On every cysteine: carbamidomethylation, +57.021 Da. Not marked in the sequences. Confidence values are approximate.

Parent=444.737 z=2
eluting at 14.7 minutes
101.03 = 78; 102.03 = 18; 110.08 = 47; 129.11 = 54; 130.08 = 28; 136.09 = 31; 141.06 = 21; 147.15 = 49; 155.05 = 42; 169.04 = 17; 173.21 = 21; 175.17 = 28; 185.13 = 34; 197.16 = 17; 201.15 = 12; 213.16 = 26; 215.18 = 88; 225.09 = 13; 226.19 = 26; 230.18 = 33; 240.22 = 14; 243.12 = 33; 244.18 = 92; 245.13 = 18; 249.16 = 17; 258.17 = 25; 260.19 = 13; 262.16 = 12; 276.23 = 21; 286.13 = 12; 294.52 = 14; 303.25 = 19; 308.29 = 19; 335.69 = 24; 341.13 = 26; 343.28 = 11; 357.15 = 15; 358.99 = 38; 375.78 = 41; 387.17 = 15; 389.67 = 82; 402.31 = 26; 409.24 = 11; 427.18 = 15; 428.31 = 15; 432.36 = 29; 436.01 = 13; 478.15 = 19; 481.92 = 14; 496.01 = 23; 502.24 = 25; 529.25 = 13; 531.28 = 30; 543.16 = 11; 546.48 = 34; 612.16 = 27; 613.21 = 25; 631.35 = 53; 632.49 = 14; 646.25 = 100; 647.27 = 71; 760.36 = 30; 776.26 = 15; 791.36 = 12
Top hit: QEELLEK (0.50) / EAEGLLEK (0.35) / KEENGRR (0.10)
Different peptides fit this precursor.
Peak labels under the best match:
a1+: 101.03
y1-H2O+: 129.11
y5+: 631.35
y1+: 147.15
a3+: 358.99
a2+: 230.18
y6+: 760.36
y4+: 502.24
b2+: 258.17
y2+: 276.23
b3+: 387.17
y5+ isotope: 632.49
b2-H2O+: 240.22
precursor-H2O++: 436.01

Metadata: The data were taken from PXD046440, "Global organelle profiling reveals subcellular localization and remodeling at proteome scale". Species in the dataset: Homo sapiens and Human coronavirus OC43. The sample: strain: HEK293; material: cells. The peptides come from proteins digested with trypsin. Setup: Orbitrap Fusion Lumos, HCD. The fragment scans are low resolution (about ±0.5 m/z).